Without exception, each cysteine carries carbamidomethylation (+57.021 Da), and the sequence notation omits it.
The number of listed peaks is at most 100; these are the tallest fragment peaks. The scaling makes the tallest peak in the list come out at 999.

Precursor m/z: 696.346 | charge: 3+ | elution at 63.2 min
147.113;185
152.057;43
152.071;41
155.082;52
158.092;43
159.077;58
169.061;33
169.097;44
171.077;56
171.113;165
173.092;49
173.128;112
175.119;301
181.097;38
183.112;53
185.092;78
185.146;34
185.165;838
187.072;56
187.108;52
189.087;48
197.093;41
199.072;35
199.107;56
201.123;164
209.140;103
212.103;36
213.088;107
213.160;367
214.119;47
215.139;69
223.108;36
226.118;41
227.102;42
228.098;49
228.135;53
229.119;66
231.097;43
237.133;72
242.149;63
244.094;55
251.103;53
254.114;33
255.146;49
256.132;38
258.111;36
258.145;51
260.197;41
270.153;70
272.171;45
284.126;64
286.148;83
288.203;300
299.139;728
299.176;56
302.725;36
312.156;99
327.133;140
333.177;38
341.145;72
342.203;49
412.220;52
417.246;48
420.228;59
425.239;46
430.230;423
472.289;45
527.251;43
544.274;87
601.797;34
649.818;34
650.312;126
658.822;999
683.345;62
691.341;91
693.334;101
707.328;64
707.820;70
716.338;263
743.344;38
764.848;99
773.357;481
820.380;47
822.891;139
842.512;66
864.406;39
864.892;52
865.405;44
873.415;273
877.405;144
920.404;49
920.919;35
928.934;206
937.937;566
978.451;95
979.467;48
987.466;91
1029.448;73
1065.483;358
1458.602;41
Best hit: LVETVNN(+0.98)NFSERHEEIR
Confidence: 95%
Backbone bonds with an ion: 13 of 16
Protein: Large ribosomal subunit protein eL8 (rpl-7A, Q966C6)
Protein's organism: Caenorhabditis elegans
Fragment ions: 658.822 y(10)++, 185.165 a(2), 937.937 y(15)++, 773.357 y(12)++, 213.160 b(2), 175.119 y(1), 288.203 y(2), 873.415 y(14)++, 716.338 y(11)++, 928.934 y(15)-H2O++, 201.123 int TV, 822.891 y(13)++, 650.312 y(10)-NH3++, 173.128 int TV-CO, 213.088 int ET-H2O, 764.848 y(12)-NH3++, 987.466 y(16)++, 707.820 y(11)-NH3++, 229.119 int VE, 707.328 y(11)-H2O++, 683.345 y(5), 420.228 y(6)++, 183.112 int TV-H2O, 342.203 b(3), 417.246 y(3), 214.119 int VN, 425.239 b(4)-H2O, 231.097 int ET, 158.092 y(1)-NH3, 864.406 y(14)-H2O++, 649.818 y(10)-H2O++, 601.797 y(9)++

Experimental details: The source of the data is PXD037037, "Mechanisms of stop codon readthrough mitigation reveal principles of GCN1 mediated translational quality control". The study covers Caenorhabditis elegans and Homo sapiens. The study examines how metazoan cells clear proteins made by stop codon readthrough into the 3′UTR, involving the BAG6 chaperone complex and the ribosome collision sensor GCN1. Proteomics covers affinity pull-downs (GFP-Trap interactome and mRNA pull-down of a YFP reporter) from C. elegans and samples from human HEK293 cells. The digestion used trypsin. MS/MS on Q Exactive HF, fragmentation by HCD.